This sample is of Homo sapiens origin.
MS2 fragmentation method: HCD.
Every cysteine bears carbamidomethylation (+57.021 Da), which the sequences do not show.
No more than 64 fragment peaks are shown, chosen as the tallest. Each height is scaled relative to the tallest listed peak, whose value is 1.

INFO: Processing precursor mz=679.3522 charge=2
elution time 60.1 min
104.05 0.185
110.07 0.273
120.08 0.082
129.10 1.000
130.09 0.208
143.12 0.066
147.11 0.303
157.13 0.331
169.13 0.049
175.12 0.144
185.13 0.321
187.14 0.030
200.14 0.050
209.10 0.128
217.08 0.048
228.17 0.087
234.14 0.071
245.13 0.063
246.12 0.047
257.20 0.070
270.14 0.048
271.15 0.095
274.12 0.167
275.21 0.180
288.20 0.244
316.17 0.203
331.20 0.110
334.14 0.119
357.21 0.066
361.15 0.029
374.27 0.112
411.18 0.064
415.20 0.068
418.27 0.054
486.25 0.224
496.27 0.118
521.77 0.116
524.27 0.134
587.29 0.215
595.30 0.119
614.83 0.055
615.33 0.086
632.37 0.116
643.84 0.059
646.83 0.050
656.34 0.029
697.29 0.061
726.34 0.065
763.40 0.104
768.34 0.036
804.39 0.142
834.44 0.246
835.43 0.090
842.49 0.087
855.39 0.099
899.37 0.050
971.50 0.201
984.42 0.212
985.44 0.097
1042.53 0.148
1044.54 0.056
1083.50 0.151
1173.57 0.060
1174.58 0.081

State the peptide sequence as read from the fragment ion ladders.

The neutral mass calculated from the precursor m/z 679.3522 and charge 2+ is 1356.690 Da.

Take water plus a proton (19.018) as the start and read the y series from the C-terminus:
y1 147.11: +128.09 = K
y2 275.21: +128.10 = K
y3 374.27: +99.06 = V
y ion 763.40: +389.13 = an unread stretch
y ion 834.44: +71.04 = A
y ion 971.50: +137.06 = H
y ion 1042.53: +71.03 = A
y ion 1173.57: +131.04 = M
Whole peptide (MH+) minus the last y ion: 184.13 = a gap, perhaps A + L/I

b series (read from the N-terminus; start 1.007, a proton):
b2 185.13: +184.12 = a gap, perhaps A + L/I
b3 316.17: +131.04 = M
b5 524.27: +208.10 = a gap, perhaps A + H
b6 595.30: +71.03 = A
b7 726.34: +131.04 = M
b8 855.39: +129.05 = E
b9 984.42: +129.03 = E
b10 1083.50: +99.08 = V
Remaining mass between the last b ion and MH+ - H2O: 256.19 = possibly K + K

Putting the steps together: [184.12]MAHAMEEVKK. This is not a full sequence.

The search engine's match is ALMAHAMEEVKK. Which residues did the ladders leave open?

AL accounts for the 184.12 gap (calc. 184.121).
The peptide's calculated mass is 1356.689 Da.

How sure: 0.99
Ion assignments: M immonium = 104.05 | H immonium = 110.07 | y1-H2O = 129.10 | y1-NH3 = 130.09 | y1 = 147.11 | a2 = 157.13 | b2 = 185.13 | int. AH = 209.10 | int. VK = 228.17 | int. LM = 245.13 | y2-H2O = 257.20 | y2 = 275.21 | b3 = 316.17 | int. EVK = 357.21 | y3 = 374.27 | int. MAHA = 411.18 | y8(2+) = 486.25 | a5 = 496.27 | y9(2+) = 521.77 | b5 = 524.27 | y10(2+) = 587.29 | b6 = 595.30 | y5-NH3 = 615.33 | y11(2+) = 643.84 | b7 = 726.34 | y6 = 763.40 | y7 = 834.44 | b8 = 855.39 | y8 = 971.50 | b9 = 984.42 | y9 = 1042.53 | b10 = 1083.50 | y10 = 1173.57 | y10+i = 1174.58